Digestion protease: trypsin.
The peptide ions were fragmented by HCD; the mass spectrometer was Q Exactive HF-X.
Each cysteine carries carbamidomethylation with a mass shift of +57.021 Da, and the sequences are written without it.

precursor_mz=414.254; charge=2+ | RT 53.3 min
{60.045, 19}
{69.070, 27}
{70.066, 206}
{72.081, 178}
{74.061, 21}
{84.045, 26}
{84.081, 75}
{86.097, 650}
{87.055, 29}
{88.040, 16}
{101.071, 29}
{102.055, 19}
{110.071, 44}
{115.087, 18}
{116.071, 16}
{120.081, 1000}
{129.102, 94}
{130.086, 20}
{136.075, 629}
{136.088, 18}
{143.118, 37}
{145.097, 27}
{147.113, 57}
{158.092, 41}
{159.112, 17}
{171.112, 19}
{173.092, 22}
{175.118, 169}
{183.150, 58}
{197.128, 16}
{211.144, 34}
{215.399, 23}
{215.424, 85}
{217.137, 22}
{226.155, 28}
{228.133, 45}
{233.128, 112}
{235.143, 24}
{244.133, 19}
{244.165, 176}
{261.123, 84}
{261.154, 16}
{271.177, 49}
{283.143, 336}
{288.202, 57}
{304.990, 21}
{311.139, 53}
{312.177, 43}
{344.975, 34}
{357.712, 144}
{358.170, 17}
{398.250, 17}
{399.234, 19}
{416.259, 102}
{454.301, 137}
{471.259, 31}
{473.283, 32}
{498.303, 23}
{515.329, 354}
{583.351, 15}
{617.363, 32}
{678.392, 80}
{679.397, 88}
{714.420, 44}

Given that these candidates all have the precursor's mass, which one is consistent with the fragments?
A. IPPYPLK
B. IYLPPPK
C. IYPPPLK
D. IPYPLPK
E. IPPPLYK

D: IPYPLPK. Counting the matched b and y ions gives 6 for A, 4 for B, 5 for C, 8 for D and 5 for E.

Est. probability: 99%
Fragment annotation: y1 at 147.113, y2 at 244.165, y4 at 454.301, y5 at 617.363, y6 at 714.420, y6^2+ at 357.712, b2 at 211.144, b4 at 471.259, y1-H2O at 129.102, y1-NH3 at 130.086, y2-H2O at 226.155, a2 at 183.150, imm. P at 70.066, imm. K-NH3 at 84.081, imm. L/I at 86.097, imm. Y at 136.075